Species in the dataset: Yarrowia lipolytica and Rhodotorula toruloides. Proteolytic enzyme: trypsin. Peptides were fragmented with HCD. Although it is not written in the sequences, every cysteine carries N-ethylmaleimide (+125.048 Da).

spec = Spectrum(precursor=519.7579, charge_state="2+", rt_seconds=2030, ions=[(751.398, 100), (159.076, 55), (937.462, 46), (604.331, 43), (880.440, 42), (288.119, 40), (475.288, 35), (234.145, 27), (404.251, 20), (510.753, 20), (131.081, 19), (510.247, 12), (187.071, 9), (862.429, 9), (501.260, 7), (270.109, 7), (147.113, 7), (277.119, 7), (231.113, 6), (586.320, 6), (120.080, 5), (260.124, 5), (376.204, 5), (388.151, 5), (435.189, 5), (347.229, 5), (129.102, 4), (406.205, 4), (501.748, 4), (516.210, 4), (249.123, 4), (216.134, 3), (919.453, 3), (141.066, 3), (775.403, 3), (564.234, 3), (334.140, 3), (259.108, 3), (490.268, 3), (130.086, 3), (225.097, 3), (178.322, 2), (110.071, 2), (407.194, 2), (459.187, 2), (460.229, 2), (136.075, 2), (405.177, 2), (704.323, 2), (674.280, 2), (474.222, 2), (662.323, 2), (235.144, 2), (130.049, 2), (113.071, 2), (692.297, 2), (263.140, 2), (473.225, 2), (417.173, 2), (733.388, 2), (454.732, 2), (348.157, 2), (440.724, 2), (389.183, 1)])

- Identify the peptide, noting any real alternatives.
  TGEFEAGISK
Confidence: 0.99

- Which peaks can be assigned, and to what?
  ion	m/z
imm. F	120.080
y1-H2O	129.102
y1-NH3	130.086
a2	131.081
b2-H2O	141.066
y1	147.113
b2	159.076
int. GE	187.071
y2-H2O	216.134
y2	234.145
int. EF-CO	249.123
int. EF-H2O	259.108
a3	260.124
b3-H2O	270.109
int. EF	277.119
b3	288.119
int. GEF	334.140
y3	347.229
int. FEA	348.157
y7++	376.204
y4	404.251
int. FEAG	405.177
a4	407.194
b4-H2O	417.173
b4	435.189
y8++	440.724
y9-H2O++	460.229
y5	475.288
prec-H2O++	510.753
b5	564.234
y6-H2O	586.320
y6	604.331
b7-H2O	674.280
y7-H2O	733.388
y7	751.398
y8-H2O	862.429
y8	880.440
y9-H2O	919.453
y9	937.462

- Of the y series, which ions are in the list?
  y1, y2, y3, y4, y5, y6, y7, y8 and y9.

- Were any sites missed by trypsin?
  None were missed.

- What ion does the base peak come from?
  Ion: y7. m/z: 751.398. Corresponds to the last 7 residues (FEAGISK), charge 1+.